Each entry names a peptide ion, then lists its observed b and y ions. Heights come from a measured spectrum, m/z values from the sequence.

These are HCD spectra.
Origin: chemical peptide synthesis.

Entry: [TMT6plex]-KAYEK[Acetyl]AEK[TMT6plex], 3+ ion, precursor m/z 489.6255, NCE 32
358.265;0.060 b1
361.208;0.090 b4^2
373.734;0.100 y4^2
376.276;0.910 y1
429.302;0.160 b2
438.255;0.040 y5^2
446.260;0.400 b5^2
481.779;0.240 b6^2
505.318;1.000 y2
546.300;0.060 b7^2
576.355;0.980 y3
592.366;0.140 b3
721.408;0.200 b4
746.461;0.120 y4
891.514;0.030 b5

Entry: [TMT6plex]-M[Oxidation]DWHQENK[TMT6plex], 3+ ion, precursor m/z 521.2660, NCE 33
374.214;0.155 y4^2
376.276;0.414 y1
408.189;0.259 b4^2
442.743;0.362 y5^2
472.218;0.362 b5^2
490.319;0.672 y2
492.233;0.689 b2
535.783;0.931 y6^2
619.361;1.000 y3
678.312;0.224 b3
747.420;0.862 y4
815.371;0.190 b4
884.479;0.293 y5

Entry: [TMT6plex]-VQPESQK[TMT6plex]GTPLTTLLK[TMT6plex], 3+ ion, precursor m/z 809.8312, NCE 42
329.239;1.000 b1
376.276;0.730 y1
457.297;0.760 b2
489.360;0.350 y2
554.350;0.010 b3
602.444;0.150 y3
628.374;0.070 b7^2
656.885;0.090 b8^2
683.393;0.100 b4
703.492;0.120 y4
707.409;0.120 b9^2
765.505;0.020 y10^2
770.425;0.050 b5
804.539;0.120 y5
812.477;0.050 b11^2
863.001;0.030 b12^2
873.050;0.020 y12^2
898.483;0.060 b6
913.525;0.040 b13^2
917.623;0.030 y6
986.098;0.050 y14^2
1014.676;0.170 y7
1050.127;0.010 y15^2
1115.724;0.020 y8
1172.745;0.040 y9

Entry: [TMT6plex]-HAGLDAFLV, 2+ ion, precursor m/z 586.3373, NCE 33
118.086;0.010 y1
231.170;0.140 y2
304.690;0.020 b4^2
362.203;0.540 b5^2
367.229;0.030 b1
397.722;1.000 b6^2
438.266;0.020 b2
471.256;0.150 b7^2
495.288;0.020 b3
527.798;0.010 b8^2
608.372;0.030 b4
723.399;0.110 b5
794.436;0.350 b6
941.504;0.270 b7
1054.588;0.020 b8